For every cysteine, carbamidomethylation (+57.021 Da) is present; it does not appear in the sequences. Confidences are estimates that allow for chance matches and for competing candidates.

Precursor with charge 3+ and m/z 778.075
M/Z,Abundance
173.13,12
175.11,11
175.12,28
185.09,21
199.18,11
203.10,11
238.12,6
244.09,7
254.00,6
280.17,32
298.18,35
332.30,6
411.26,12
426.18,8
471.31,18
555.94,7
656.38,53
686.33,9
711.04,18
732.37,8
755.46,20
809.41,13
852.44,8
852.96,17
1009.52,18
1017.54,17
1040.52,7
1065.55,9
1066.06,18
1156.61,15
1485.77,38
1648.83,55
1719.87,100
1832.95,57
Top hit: TTPSIIAYTNDGETLVGQPAKR [good, 90%]
Formula: C101H166N28O35
Intensity explained: 70%
Bond coverage: 9 of 21
Protein: Chaperone protein DnaK (dnaK, Q9HV43)
Stretches of unproven order: P3-I5, T9-L15, G17-Q18, P19-K21
Labelled peaks:
175.11  a2
175.12  y1
185.09  b2-H2O
203.10  b2
280.17  PSI-H2O internal
298.18  PSI internal
411.26  PSII internal
471.31  y4
656.38  y6
755.46  y7
1065.55  y20++
1485.77  y14
1648.83  y15
1719.87  y16
1832.95  y17

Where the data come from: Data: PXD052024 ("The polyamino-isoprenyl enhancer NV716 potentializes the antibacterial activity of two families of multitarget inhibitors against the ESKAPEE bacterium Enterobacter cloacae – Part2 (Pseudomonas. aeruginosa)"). The analysed material came from Pseudomonas aeruginosa BWHPSA046. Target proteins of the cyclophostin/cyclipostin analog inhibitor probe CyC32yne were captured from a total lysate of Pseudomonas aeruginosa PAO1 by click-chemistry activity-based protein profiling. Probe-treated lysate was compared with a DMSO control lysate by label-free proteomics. The proteins underwent trypsin digestion. Mass spectrometer used: Q Exactive Plus. The software merged each recognised isotope cluster into one peak at charge 1.